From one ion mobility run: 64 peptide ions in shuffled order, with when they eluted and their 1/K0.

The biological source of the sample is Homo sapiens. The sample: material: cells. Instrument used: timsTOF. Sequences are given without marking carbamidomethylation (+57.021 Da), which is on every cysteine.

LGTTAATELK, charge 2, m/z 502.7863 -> 1/K0 0.870, RT 10.2 min
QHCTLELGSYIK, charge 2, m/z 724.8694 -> 1/K0 1.019, RT 38.7 min
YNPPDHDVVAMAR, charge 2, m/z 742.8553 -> 1/K0 1.036, RT 25.9 min
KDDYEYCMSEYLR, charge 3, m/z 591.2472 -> 1/K0 0.835, RT 44.9 min
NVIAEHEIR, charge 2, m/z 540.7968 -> 1/K0 0.900, RT 13.9 min
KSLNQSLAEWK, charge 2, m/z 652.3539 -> 1/K0 0.981, RT 29.0 min
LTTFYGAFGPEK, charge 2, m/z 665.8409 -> 1/K0 0.969, RT 52.5 min
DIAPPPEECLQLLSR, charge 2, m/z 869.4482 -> 1/K0 1.094, RT 63.6 min
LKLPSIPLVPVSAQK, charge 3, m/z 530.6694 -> 1/K0 0.823, RT 66.2 min
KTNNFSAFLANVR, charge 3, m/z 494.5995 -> 1/K0 0.813, RT 49.0 min
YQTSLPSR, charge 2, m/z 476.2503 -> 1/K0 0.816, RT 15.4 min
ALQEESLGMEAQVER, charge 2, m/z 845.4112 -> 1/K0 1.079, RT 37.3 min
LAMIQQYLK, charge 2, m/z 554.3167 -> 1/K0 0.898, RT 54.2 min
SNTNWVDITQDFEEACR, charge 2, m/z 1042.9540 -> 1/K0 1.162, RT 69.6 min
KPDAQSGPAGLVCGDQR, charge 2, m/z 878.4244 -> 1/K0 1.074, RT 19.5 min
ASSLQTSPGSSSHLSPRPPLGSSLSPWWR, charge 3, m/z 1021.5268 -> 1/K0 1.104, RT 57.3 min
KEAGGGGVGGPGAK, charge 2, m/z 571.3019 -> 1/K0 0.879, RT 6.4 min
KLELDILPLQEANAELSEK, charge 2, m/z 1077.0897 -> 1/K0 1.236, RT 72.5 min
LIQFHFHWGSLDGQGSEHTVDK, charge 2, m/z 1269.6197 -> 1/K0 1.345, RT 53.2 min
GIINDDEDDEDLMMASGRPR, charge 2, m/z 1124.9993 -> 1/K0 1.224, RT 44.7 min
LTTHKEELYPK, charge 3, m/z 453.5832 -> 1/K0 0.791, RT 9.6 min
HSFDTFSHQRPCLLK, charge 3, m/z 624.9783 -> 1/K0 0.890, RT 28.1 min
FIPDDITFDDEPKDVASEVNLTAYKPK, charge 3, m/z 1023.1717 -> 1/K0 1.217, RT 65.5 min
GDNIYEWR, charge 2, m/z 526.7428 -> 1/K0 0.863, RT 35.1 min
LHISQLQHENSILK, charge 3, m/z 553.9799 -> 1/K0 0.857, RT 30.3 min
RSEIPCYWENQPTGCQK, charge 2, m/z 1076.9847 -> 1/K0 1.182, RT 32.9 min
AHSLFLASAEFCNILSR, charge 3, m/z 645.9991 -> 1/K0 0.857, RT 72.0 min
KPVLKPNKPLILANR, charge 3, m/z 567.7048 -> 1/K0 0.904, RT 20.3 min
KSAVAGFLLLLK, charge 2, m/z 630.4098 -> 1/K0 0.981, RT 72.2 min
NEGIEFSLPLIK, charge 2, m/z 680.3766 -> 1/K0 0.964, RT 77.4 min
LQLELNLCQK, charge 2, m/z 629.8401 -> 1/K0 0.950, RT 52.6 min
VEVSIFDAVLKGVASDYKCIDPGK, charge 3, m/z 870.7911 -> 1/K0 1.034, RT 73.1 min
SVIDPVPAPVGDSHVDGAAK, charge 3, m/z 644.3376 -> 1/K0 0.911, RT 38.1 min
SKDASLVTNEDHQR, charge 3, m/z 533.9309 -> 1/K0 0.837, RT 7.3 min
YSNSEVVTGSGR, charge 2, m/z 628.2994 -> 1/K0 0.912, RT 10.9 min
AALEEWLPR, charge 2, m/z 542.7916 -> 1/K0 0.870, RT 55.9 min
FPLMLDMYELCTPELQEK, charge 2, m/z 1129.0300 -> 1/K0 1.262, RT 84.6 min
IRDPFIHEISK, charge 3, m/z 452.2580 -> 1/K0 0.783, RT 28.3 min
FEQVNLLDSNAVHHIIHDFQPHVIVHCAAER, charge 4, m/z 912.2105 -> 1/K0 1.112, RT 65.4 min
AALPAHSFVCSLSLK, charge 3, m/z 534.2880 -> 1/K0 0.831, RT 51.1 min
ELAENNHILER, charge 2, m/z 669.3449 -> 1/K0 0.987, RT 19.3 min
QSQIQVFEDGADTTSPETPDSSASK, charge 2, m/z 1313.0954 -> 1/K0 1.334, RT 41.1 min
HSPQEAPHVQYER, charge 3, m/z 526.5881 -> 1/K0 0.856, RT 8.8 min
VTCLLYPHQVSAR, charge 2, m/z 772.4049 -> 1/K0 1.072, RT 31.4 min
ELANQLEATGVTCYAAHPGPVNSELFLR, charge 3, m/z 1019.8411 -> 1/K0 1.093, RT 67.7 min
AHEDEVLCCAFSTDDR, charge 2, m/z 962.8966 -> 1/K0 1.140, RT 37.2 min
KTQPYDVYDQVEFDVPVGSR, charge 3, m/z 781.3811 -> 1/K0 0.915, RT 56.2 min
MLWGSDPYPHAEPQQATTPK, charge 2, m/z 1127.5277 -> 1/K0 1.235, RT 41.6 min
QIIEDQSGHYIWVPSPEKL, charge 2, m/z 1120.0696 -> 1/K0 1.272, RT 62.0 min
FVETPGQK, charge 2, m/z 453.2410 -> 1/K0 0.790, RT 11.5 min
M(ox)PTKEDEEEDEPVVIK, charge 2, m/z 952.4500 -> 1/K0 1.145, RT 21.3 min
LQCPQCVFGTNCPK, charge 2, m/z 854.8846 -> 1/K0 1.079, RT 34.4 min
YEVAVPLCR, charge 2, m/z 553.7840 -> 1/K0 0.880, RT 40.2 min
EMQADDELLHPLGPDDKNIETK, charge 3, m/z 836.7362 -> 1/K0 1.032, RT 42.9 min
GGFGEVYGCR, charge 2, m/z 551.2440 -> 1/K0 0.877, RT 26.5 min
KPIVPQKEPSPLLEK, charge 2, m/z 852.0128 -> 1/K0 1.112, RT 24.4 min
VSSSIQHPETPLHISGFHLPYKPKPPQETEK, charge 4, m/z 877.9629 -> 1/K0 1.070, RT 41.2 min
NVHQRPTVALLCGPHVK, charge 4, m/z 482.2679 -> 1/K0 0.817, RT 22.9 min
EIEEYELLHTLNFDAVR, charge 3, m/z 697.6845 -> 1/K0 0.875, RT 74.4 min
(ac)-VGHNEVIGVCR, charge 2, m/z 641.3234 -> 1/K0 0.960, RT 20.4 min
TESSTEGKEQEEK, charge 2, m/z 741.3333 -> 1/K0 1.037, RT 2.9 min
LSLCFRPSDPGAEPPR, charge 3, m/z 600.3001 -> 1/K0 0.866, RT 42.6 min
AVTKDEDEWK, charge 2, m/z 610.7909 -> 1/K0 0.943, RT 9.9 min
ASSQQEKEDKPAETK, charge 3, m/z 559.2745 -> 1/K0 0.835, RT 4.6 min